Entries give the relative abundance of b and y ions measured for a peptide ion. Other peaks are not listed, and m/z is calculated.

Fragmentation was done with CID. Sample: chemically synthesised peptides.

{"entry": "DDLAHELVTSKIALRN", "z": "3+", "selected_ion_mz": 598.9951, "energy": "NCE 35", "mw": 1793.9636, "x": [1243.737,1209.611,1114.694,1081.516,1001.610,994.484,902.542,893.436,840.476,831.962,801.494,794.368,782.962,753.912,726.420,714.462,697.370,690.902,681.284,661.851,622.372,605.309,586.367,557.851,552.241,541.262,501.309,497.746,473.283,451.775,447.222,415.182,402.246,401.251,397.688,357.735,344.145,341.146,293.687,289.162,231.061,201.627], "RelativeIntensity": [2,3,5,5,4,11,11,30,10,6,13,16,23,3,100,13,9,70,10,12,18,3,81,11,14,15,10,3,72,12,2,6,21,6,1,6,15,2,4,3,4,4], "ion": ["y11+","b11+","y10+","b10+","y9+","b9+","y8+","b8+","y15++","b15++","y7+","b7+","y14++","b14++","y13++","y6+","b13++","y12++","b6+","b12++","y11++","b11++","y5+","y10++","b5+","b10++","y9++","b9++","y4+","y8++","b8++","b4+","y3+","y7++","b7++","y6++","b3+","b6++","y5++","y2+","b2+","y3++"]}

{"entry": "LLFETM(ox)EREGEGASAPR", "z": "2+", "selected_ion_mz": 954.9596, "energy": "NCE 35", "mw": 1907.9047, "x": [1734.800,1637.748,1566.710,1479.678,1408.641,1351.620,1222.577,1165.556,1158.550,1036.513,1029.507,898.418,880.412,873.406,841.876,819.377,783.859,768.341,751.370,744.363,740.343,704.824,703.820,687.342,676.314,611.792,604.334,583.282,579.779,558.299,518.760,515.257,503.286,501.278,430.241,374.244,372.685,343.209], "RelativeIntensity": [4,23,2,4,2,49,4,23,6,4,28,13,100,36,11,6,4,4,4,53,6,9,49,17,11,2,9,51,4,98,2,26,4,2,11,2,9,11], "ion": ["b16+","b15+","b14+","b13+","b12+","b11+","b10+","b9+","y11+","b8+","y10+","y16++","b7+","y9+","y15++","b15++","b14++","y14++","b6+","y8+","b13++","b12++","y13++","y7+","b11++","b10++","b5+","b9++","y11++","y6+","b8++","y10++","b4+","y5+","y4+","b3+","y8++","y3+"]}

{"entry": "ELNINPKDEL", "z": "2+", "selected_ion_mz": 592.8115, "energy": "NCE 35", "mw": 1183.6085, "x": [1053.521,942.489,924.479,828.446,809.452,715.362,681.357,601.319,584.304,528.290,527.264,504.266,471.748,470.261,462.743,414.727,376.171,358.185,357.177,261.145,243.134], "RelativeIntensity": [6,22,5,12,4,99,1,100,61,3,32,11,13,25,2,2,3,3,13,5,11], "ion": ["b9+","y8+","b8+","y7+","b7+","y6+","b6+","y5+","b5+","y9++","b9++","y4+","y8++","b4+","b8++","y7++","y3+","y6++","b3+","y2+","b2+"]}

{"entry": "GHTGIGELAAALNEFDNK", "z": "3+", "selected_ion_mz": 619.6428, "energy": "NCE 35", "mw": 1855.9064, "x": [1092.532,1091.584,1021.495,978.500,950.458,907.463,879.421,855.908,836.426,831.920,798.886,781.396,766.337,765.389,741.373,696.344,667.839,652.294,603.317,546.770,546.296,523.251,511.251,489.754,475.733,466.241,454.235,440.214,418.717,383.672,383.198,376.183,262.135,261.156], "RelativeIntensity": [5,5,12,22,21,12,37,39,14,2,49,3,81,10,61,2,30,24,15,87,74,37,31,100,29,2,35,23,29,8,5,27,2,13], "ion": ["y10+","b12+","y9+","b11+","y8+","b10+","y7+","b17++","b9+","y16++","b16++","y15++","y6+","b8+","b15++","y13++","b14++","y5+","b13++","y10++","b12++","y4+","y9++","b11++","y8++","b5+","b10++","y7++","b9++","y6++","b8++","y3+","b6++","y2+"]}